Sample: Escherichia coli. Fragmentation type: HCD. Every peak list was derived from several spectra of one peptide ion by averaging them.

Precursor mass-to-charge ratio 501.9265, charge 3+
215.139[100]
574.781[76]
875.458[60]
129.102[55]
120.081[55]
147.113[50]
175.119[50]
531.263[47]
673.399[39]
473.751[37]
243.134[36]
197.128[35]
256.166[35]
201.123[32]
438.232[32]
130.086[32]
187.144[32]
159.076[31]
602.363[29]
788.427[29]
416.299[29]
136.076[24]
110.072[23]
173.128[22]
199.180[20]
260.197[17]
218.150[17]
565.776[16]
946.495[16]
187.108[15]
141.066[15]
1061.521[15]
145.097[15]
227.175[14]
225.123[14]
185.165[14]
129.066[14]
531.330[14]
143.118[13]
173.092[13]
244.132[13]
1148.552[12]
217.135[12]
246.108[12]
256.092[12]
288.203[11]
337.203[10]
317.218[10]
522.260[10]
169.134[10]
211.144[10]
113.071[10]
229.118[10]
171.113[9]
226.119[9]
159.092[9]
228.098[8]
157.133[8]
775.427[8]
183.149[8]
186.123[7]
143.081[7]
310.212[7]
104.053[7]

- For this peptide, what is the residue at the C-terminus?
  R, that is, arginine.

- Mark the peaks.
  175.119 [y1 +R] | 288.203 [y2 +L] | 416.299 [y3 +K] | 531.330 [y4 +D] | 602.363 [y5 +A] | 673.399 [y6 +A] | 337.203 [y6^2] | 788.427 [y7 +D] | 875.458 [y8 +S] | 438.232 [y8^2] | 946.495 [y9 +A] | 473.751 [y9^2] | 1061.521 [y10 +N(deam)] | 531.263 [y10^2] | 1148.552 [y11 +S] | 574.781 [y11^2] | 243.134 [b2 +EL] | 522.260 [y10-H2O^2] | 565.776 [y11-H2O^2] | 225.123 [b2-H2O] | 215.139 [a2] | 141.066 [int. AS-H2O] | 143.081 [int. AA] | 159.076 [int. AS] | 173.128 [int. IS-CO] | 199.180 [int. LI-CO] | 201.123 [int. IS] | 227.175 [int. LI] | 244.132 [int. DK]

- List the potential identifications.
    ELISN(deam)ASDAADKLR (confidence 99%)

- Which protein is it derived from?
  Chaperone protein HtpG (htpG, P0A6Z3), residues 34 to 47.

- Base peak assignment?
  m/z 215.139 is a2: the first 2 residues (EL), charge 1+, minus CO.

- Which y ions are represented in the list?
  y1, y2, y3, y4, y5, y6, y7, y8, y9, y10 and y11.